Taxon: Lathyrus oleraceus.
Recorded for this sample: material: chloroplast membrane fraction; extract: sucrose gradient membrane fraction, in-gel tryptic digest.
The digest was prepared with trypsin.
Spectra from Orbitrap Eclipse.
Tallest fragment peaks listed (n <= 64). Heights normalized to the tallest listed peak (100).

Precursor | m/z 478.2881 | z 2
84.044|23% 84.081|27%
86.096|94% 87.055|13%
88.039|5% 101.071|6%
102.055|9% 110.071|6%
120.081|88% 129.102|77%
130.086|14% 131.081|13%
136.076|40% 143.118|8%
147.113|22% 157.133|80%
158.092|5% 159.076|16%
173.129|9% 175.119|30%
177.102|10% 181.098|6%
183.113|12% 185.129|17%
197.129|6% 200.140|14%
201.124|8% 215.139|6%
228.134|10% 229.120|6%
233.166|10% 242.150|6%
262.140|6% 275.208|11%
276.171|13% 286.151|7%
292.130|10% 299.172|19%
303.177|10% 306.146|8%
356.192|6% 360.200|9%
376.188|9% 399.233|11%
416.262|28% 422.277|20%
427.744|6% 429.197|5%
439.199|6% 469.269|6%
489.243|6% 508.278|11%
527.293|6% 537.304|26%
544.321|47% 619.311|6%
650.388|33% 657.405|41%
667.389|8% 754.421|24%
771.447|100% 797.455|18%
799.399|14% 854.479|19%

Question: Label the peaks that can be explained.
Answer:
84.044 → Q-NH3 immonium
86.096 → L/I immonium
87.055 → N immonium
101.071 → Q immonium
157.133 → a2
158.092 → y1-NH3
175.119 → y1
185.129 → b2
200.140 → int(LN-CO)
228.134 → int(LN)
242.150 → int(LQ)
286.151 → y2-NH3
299.172 → b3
303.177 → y2
356.192 → int(NLQ)
399.233 → y3-NH3
416.262 → y3
527.293 → y4-NH3
544.321 → y4
657.405 → y5
754.421 → y6-NH3
771.447 → y6

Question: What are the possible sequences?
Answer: ALNLQLQR
Estimated confidence: high, 99%

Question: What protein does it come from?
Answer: Phosphoinositide phosphatase sac8 (KIW84_034158, A0A9D4XZL1, Pisum sativum), residues 426 to 433.